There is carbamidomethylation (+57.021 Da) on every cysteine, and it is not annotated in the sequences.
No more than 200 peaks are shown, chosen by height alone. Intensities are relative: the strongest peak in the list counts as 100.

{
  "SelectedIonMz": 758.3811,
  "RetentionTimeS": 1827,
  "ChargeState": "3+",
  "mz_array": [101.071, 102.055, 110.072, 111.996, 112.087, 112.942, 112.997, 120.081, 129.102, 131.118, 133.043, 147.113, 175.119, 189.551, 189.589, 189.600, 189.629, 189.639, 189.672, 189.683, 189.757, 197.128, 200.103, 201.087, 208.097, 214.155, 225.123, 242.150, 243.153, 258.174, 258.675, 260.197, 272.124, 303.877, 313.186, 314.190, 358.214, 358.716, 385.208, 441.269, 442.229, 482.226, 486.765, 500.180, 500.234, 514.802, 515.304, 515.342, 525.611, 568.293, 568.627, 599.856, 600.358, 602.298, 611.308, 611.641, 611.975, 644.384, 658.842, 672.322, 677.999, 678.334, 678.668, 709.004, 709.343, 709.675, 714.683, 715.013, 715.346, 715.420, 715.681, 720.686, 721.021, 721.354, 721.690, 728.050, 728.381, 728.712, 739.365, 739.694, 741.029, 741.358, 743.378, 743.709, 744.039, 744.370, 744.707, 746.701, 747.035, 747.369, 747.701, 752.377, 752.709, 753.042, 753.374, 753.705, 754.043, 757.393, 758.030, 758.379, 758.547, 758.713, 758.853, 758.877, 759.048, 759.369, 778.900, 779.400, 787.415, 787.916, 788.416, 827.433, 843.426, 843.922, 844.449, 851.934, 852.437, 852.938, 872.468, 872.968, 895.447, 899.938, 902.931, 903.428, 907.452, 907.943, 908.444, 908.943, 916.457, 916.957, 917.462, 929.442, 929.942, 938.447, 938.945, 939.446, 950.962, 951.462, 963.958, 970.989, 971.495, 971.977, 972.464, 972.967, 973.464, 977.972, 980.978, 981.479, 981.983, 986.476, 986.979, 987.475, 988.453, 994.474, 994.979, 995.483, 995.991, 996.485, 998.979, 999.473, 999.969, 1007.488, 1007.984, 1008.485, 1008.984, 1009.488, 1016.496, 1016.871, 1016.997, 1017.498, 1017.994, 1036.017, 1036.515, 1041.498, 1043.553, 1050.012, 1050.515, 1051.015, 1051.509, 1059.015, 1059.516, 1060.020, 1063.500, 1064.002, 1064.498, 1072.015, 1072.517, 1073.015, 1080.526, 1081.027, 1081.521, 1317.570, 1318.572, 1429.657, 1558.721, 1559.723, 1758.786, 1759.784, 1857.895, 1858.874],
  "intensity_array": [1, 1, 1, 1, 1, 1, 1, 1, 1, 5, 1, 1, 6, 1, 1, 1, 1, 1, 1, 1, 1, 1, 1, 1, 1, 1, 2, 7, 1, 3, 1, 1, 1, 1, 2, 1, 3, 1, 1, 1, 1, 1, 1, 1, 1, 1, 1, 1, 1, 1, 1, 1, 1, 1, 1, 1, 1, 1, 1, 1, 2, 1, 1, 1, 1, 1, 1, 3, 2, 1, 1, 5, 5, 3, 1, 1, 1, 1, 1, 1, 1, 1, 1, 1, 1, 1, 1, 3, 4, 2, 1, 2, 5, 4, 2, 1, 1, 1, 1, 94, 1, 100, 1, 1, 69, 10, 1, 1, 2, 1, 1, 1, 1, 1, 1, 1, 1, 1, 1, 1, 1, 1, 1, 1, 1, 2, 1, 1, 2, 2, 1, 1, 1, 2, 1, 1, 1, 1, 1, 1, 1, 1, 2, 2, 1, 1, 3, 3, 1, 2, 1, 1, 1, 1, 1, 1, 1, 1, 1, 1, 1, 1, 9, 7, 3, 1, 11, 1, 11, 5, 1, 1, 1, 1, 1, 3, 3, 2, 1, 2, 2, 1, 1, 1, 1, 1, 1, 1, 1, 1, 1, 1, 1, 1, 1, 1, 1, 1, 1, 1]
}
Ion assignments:
mz,ion
101.071,Imm-Q
102.055,Imm-E
112.087,Imm-R-NH3
133.043,Imm-C(cam)
175.119,y1
200.103,int(QA)
201.087,int(AE)
214.155,a2
225.123,b2-NH3
242.150,b2
243.153,b2 M+1
258.174,y4++
258.675,y4++ M+1
272.124,int(AEA)
313.186,b3
314.190,b3 M+1
358.214,y6++
358.716,y6++ M+1
385.208,int(AEAL)
442.229,b4
486.765,y8++
515.342,y4
602.298,y10++
644.384,y5
658.842,y11++
677.999,y17+++
678.334,y17+++ M+1
678.668,y17+++ M+2
715.420,y6
720.686,y18+++
721.021,y18+++ M+1
721.354,y18+++ M+2
721.690,y18+++ M+3
728.381,y12-NH3++
752.377,parent-H2O+++
752.709,parent-NH3+++
753.042,parent-NH3+++ M+1
753.374,parent-NH3+++ M+2
753.705,parent-NH3+++ M+3
758.379,parent+++
758.713,parent+++ M+1
759.048,parent+++ M+2
778.900,y13-NH3++
779.400,y13-NH3++ M+1
787.415,y13++
787.916,y13++ M+1
788.416,y13++ M+2
827.433,y7-NH3
843.426,y14-NH3++
843.922,y14-NH3++ M+1
851.934,y14++
852.437,y14++ M+1
852.938,y14++ M+2
907.452,y15-H2O++
907.943,y15-NH3++
908.444,y15-NH3++ M+1
908.943,y15-NH3++ M+2
916.457,y15++
916.957,y15++ M+1
917.462,y15++ M+2
972.464,y16-NH3++
972.967,y16-NH3++ M+1
973.464,y16-NH3++ M+2
980.978,y16++
981.479,y16++ M+1
981.983,y16++ M+2
1007.488,y17-H2O++
1007.984,y17-NH3++
1008.485,y17-NH3++ M+1
1008.984,y17-NH3++ M+2
1009.488,y17-NH3++ M+3
1016.496,y17++
1016.997,y17++ M+1
1017.498,y17++ M+2
1017.994,y17++ M+3
1041.498,b18-NH3++
1043.553,y9
1050.012,b18++
1050.515,b18++ M+1
1051.015,b18++ M+2
1051.509,b18++ M+3
1072.015,y18-NH3++
1072.517,y18-NH3++ M+1
1073.015,y18-NH3++ M+2
1080.526,y18++
1081.027,y18++ M+1
1081.521,y18++ M+2
1558.721,b13
1559.723,b13 M+1
1758.786,b15
1759.784,b15 M+1
Possible identities: {"LQAEEETRLCAQEAEALRR": "firm, 99%"}
Matched intensity: 82%; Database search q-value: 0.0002; Protein match: Synemin (SYNM, O15061); Location: 221-239; Measured neutral mass: 2272.121 Da

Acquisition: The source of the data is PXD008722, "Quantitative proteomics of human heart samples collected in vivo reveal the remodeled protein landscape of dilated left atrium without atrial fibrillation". This one is from Homo sapiens. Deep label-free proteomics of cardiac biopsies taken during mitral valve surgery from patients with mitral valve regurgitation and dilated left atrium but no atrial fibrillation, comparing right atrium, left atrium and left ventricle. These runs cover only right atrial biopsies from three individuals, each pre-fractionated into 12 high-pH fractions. Conditions of this sample: material: right atrium biopsy; clinical group: mitral valve regurgitation; fraction: 7. Peptides were generated by digestion with trypsin. Fragment spectra were generated by HCD and measured on Q Exactive.